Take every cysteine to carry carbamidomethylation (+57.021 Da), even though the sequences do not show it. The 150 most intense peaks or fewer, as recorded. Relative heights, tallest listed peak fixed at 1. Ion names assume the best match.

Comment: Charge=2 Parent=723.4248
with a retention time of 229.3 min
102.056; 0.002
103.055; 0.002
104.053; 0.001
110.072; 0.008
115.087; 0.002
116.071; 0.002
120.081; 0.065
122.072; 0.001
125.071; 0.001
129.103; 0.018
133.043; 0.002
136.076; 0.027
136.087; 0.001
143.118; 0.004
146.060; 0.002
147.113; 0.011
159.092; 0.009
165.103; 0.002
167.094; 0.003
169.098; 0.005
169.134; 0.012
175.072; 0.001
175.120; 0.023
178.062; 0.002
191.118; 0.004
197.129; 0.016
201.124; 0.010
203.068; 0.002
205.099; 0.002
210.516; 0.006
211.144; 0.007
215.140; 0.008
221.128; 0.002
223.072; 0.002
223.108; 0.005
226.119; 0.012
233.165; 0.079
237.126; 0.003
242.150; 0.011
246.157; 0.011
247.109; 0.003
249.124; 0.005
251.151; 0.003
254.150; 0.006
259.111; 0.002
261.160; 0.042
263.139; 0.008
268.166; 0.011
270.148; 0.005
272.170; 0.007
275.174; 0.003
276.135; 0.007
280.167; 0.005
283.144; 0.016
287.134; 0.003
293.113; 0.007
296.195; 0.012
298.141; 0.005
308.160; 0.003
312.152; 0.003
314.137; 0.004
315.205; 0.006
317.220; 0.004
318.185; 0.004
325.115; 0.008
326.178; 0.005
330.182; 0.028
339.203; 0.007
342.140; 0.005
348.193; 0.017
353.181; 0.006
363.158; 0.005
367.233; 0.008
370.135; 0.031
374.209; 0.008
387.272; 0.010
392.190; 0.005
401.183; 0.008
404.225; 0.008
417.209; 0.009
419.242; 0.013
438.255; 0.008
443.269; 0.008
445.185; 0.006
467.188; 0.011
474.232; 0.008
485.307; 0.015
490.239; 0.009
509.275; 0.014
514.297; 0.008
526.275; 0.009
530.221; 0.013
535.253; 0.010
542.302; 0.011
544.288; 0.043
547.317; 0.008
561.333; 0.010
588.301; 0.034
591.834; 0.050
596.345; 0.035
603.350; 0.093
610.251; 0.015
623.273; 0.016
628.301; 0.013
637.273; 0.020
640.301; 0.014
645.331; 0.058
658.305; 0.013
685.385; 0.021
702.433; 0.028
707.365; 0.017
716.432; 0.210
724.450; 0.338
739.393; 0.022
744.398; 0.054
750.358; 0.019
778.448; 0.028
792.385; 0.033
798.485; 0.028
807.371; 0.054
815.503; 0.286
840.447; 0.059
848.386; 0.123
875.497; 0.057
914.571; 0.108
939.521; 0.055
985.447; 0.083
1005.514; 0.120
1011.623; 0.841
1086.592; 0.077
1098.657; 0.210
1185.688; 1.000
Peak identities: 175.12 y(1) +R, 387.27 y(3) +LV, 603.35 y(5) +SE, 716.43 y(6) +I, 815.50 y(7) +V, 914.57 y(8) +V, 1011.62 y(9) +P, 1098.66 y(10) +S, 1185.69 y(11) +S, 261.16 b(2) +FL, 348.19 b(3) +S, 330.18 b(3)-H2O, 233.17 a(2), 169.13 internal PV-CO, 175.07 internal SS, 197.13 internal PV, 201.12 internal LS, 296.20 internal PVV, 102.06 imm E, 120.08 imm F
Candidates, best first:
#1 FLSSPVVISELVR (confidence 0.99)
Modifications: none
Calculated monoisotopic mass: 1444.8290 Da
Explained intensity: 59%
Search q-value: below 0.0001
Residues the ladder does not order: F1-L2, S9-E10, L11-V12

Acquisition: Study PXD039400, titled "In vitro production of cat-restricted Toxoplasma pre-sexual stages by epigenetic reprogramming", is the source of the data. The study covers Homo sapiens and Toxoplasma gondii RH. Sample details: strain: RH AP2XII-1 mAID / AP2XI-2 mAID; material: infected human foreskin fibroblast cells; genotype: AP2XII-1 and AP2XI-2 conditional double knockdown (auxin-inducible degron); treatment: indole-3-acetic acid (AP2 depletion); time: 48 h; medium: DMEM with 10% fetal bovine serum. Protein digestion was performed with trypsin. Spectra were acquired on Q Exactive HF.